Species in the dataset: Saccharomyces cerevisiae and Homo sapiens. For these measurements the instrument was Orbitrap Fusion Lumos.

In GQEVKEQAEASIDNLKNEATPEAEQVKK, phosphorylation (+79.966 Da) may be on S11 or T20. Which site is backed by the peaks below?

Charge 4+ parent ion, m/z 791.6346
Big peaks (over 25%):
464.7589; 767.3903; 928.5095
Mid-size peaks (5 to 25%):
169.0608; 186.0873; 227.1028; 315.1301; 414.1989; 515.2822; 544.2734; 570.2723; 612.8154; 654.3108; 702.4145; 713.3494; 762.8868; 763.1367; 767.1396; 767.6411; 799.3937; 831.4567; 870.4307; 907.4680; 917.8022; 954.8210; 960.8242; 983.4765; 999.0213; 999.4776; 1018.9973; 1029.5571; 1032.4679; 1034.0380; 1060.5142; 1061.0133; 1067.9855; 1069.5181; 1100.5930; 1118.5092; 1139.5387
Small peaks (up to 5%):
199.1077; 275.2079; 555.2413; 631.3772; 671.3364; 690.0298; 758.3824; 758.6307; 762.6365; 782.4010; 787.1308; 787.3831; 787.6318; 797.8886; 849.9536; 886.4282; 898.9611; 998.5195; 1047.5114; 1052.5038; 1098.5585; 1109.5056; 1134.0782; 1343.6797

It is S11, and not T20, that fits y9^2 at 515.2822, y16^2 at 907.4680 and y9 at 1029.5571. The modified site is S11, giving GQEVKEQAEAS[+79.9663]IDNLKNEATPEAEQVKK.

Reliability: 0.99
Marked peaks:
* 169.0608 = b2-NH3
* 186.0873 = b2
* 199.1077 = internal TP
* 227.1028 = internal PE
* 275.2079 = y2
* 315.1301 = b3
* 414.1989 = b4
* 464.7589 = y8^2
* 515.2822 = y9^2
* 555.2413 = internal PEAEQ
* 570.2723 = b11-H3PO4^2
* 631.3772 = y5
* 654.3108 = b6-NH3
* 671.3364 = b6
* 702.4145 = y6
* 767.1396 = prec-H3PO4^4
* 767.3903 = prec-H3PO4^4 isotope
* 767.6411 = prec-H3PO4^4 2nd isotope
* 787.1308 = prec-H2O^4
* 787.3831 = prec-NH3^4
* 787.6318 = prec-NH3^4 isotope
* 797.8886 = b15-H3PO4^2
* 799.3937 = b7
* 831.4567 = y7
* 849.9536 = y15^2
* 870.4307 = b8
* 898.9611 = y16-NH3^2
* 907.4680 = y16^2
* 928.5095 = y8
* 983.4765 = b18-H3PO4^2
* 998.5195 = y18-H3PO4^2
* 999.0213 = y18-H3PO4^2 isotope
* 999.4776 = b9
* 1018.9973 = b19-H3PO4^2
* 1029.5571 = y9
* 1032.4679 = b18^2
* 1034.0380 = y19-H3PO4^2
* 1047.5114 = y18^2
* 1052.5038 = b10-H2O
* 1067.9855 = b19^2
* 1069.5181 = b20-H3PO4^2
* 1098.5585 = y20-H3PO4^2
* 1100.5930 = y10
* 1109.5056 = b20-H2O^2
* 1118.5092 = b20^2
* 1134.0782 = y21-H3PO4^2
* 1139.5387 = b11-H3PO4
* 1343.6797 = y12